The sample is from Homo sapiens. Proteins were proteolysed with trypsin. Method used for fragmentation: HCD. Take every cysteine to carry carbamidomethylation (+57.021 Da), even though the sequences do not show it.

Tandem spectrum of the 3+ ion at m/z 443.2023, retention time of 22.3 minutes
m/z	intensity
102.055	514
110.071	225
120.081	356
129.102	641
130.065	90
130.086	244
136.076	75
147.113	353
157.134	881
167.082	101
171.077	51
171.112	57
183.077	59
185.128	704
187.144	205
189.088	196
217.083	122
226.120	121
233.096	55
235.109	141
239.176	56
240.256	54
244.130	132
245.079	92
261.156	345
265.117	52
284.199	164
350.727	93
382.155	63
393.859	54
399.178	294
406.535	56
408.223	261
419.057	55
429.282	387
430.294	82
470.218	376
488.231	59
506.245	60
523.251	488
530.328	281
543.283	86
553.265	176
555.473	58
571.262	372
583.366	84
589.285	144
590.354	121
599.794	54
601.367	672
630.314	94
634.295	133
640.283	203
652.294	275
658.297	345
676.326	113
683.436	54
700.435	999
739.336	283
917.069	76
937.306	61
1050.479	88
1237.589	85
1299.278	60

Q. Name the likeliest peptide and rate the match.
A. EMRATSEDFNK
Confidence: 0.99

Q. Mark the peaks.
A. {"129.102": "y1-H2O+", "102.055": "a1+", "523.251": "y4+", "470.218": "b4-H2O+", "571.262": "b5-H2O+", "120.081": "immonium F", "147.113": "y1+", "658.297": "b6-H2O+", "261.156": "y2+", "399.178": "b3-H2O+", "652.294": "y5+", "408.223": "y3+", "130.086": "y1-NH3+", "244.130": "y2-NH3+", "1050.479": "y9-NH3+", "488.231": "b4+", "233.096": "a2+"}

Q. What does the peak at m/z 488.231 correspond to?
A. The ion b4+ accounts for m/z 488.231: the first 4 residues (EMRA), charge 1+.

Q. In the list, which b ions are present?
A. b4.